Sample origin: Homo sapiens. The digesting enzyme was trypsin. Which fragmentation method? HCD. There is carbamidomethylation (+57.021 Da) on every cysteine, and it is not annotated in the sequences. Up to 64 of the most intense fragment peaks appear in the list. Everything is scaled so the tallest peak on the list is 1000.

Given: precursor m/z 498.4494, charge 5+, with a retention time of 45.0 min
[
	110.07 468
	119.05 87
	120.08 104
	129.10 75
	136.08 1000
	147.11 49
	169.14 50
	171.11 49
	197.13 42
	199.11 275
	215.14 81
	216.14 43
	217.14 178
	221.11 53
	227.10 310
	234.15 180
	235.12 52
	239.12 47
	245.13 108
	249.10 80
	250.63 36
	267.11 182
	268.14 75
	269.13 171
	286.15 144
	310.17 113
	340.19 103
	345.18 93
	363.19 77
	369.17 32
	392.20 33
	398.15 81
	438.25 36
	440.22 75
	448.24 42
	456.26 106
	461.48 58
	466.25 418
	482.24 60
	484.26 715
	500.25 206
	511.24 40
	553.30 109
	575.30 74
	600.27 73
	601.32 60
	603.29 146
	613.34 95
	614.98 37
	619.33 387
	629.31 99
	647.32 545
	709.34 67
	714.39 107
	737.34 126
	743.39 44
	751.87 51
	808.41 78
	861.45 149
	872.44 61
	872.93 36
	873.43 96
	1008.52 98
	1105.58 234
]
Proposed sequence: ERPTYPELMQ[Deamidated]HPFFTLHESK (0.95)
Mods: deamidation on Q10; Molecular formula: C114H166N28O33S; Explained intensity: 87%; Source protein: Dual specificity mitogen-activated protein kinase kinase 6 (MAP2K6, P52564); Precursor neutral mass: 2487.211 Da
Marked peaks:
110.07	Imm-H
120.08	Imm-F
129.10	y1-H2O
136.08	Imm-Y
147.11	y1
171.11	int. PT-CO
197.13	int. TL-H2O
199.11	int. PT
215.14	int. TL
216.14	y2-H2O
217.14	int. PF-CO
227.10	int. PE
234.15	y2
235.12	int. HP
239.12	int. Q[Deamidated]H-CO
245.13	int. PF
250.63	y4^2+
267.11	int. Q[Deamidated]H
268.14	b2-H2O
269.13	b2-NH3
286.15	b2
340.19	int. PEL
345.18	y3-H2O
363.19	y3
392.20	int. PFF
398.15	int. MQ[Deamidated]H
456.26	a4
466.25	b4-H2O
482.24	y4-H2O
484.26	b4
500.25	y4
511.24	int. LMQ[Deamidated]H
553.30	y9^2+
600.27	int. PELMQ[Deamidated]
613.34	y5
619.33	a5
629.31	b5-H2O
647.32	b5
714.39	y6
737.34	int. PELMQ[Deamidated]H
743.39	int. PFFTLH
751.87	y12^2+
808.41	y13^2+
861.45	y7
872.93	y14^2+
1008.52	y8
1105.58	y9